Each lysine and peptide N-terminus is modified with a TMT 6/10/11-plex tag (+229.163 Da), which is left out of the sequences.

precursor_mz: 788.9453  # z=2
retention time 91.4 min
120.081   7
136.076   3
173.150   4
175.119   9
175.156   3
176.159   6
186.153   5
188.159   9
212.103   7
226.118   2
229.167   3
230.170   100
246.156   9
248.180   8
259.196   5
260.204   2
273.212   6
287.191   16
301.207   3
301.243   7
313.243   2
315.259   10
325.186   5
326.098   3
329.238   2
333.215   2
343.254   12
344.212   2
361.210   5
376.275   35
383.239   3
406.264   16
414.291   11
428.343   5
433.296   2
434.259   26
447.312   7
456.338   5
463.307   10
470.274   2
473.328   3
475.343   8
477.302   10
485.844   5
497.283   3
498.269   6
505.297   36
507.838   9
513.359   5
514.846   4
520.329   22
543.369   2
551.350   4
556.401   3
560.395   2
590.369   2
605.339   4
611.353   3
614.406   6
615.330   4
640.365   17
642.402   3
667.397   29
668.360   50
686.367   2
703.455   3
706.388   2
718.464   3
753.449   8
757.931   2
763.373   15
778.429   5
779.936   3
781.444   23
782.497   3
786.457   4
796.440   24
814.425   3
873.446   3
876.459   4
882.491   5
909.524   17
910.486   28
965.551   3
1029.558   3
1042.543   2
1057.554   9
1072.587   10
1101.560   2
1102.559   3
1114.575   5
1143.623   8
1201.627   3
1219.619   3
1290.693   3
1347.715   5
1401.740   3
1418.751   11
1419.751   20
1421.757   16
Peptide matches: {"GFAYIEFGSK": 0.99}
Modified residues: only the fixed ones | Mass error: +3.7 ppm | Explained intensity: 60% | Bond coverage: 9 of 9 | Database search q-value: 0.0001 | Source protein: Polyadenylate-binding protein 2 (Pabp2, Q7KNF2) | Position in protein: 138-147 | Species: Drosophila melanogaster | Observed mass: 1575.876 Da
Interpreted peaks: [(376.275, "y1+"), (463.307, "y2+"), (520.329, "y3+"), (667.397, "y4+"), (796.440, "y5+"), (909.524, "y6+"), (1072.587, "y7+"), (1143.623, "y8+"), (1290.693, "y9+"), (287.191, "b1+"), (434.259, "b2+"), (505.297, "b3+"), (668.360, "b4+"), (781.444, "b5+"), (910.486, "b6+"), (1057.554, "b7+"), (1114.575, "b8+"), (778.429, "y5-H2O+"), (259.196, "a1+"), (406.264, "a2+"), (477.302, "a3+"), (640.365, "a4+"), (753.449, "a5+"), (882.491, "a6+"), (1029.558, "a7+"), (779.936, "prec-H2O++"), (120.081, "Imm-F"), (136.076, "Imm-Y"), (230.170, "whole tag")]

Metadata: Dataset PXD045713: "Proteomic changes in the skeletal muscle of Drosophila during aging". Sample source (organism): Drosophila melanogaster. Sample details: run type: fraction series; strain: w1118; material: thorax (skeletal muscle), male; mixed conditions: age 1 week and 8 weeks; fraction: 6. The proteins underwent trypsin digestion. The instrument was Orbitrap Fusion, and the fragmentation method was HCD.